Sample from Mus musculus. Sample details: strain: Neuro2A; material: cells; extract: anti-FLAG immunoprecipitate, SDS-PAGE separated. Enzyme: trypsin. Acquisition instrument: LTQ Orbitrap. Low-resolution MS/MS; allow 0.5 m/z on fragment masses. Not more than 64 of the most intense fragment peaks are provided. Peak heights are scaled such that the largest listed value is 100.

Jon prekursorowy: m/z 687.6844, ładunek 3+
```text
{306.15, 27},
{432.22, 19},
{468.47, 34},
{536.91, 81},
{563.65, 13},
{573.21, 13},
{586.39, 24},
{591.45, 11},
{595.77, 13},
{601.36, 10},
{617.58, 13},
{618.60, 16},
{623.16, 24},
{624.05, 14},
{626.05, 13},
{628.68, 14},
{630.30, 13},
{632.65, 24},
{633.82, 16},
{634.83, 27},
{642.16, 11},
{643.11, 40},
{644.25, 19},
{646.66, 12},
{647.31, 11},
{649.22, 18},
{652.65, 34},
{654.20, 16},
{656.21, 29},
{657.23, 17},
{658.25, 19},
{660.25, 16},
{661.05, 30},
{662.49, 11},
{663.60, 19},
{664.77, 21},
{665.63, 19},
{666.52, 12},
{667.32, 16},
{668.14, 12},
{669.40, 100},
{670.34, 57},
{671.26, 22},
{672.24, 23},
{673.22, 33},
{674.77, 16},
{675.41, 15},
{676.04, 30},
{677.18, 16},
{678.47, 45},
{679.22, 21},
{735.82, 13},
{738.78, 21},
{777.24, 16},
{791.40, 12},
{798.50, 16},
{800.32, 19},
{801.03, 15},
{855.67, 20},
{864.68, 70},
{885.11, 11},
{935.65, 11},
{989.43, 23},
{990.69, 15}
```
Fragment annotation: 586.39 is y(5) | 798.50 is y(7) | 935.65 is y(8) | 468.47 is y(8)^2 | 536.91 is y(9)^2 | 643.11 is y(11)^2 | 735.82 is y(13)^2 | 800.32 is y(14)^2 | 864.68 is y(15)^2 | 591.45 is b(4) | 777.24 is b(6) | 989.43 is b(8) | 630.30 is b(5)-H2O | 306.15 is a(2)
Likeliest peptide: [Carbamidomethyl]-YLKEGEPDHHIVPNVEK
Match confidence: 0.65
Other contenders: none in contention
Measured neutral mass: 2060.031 Da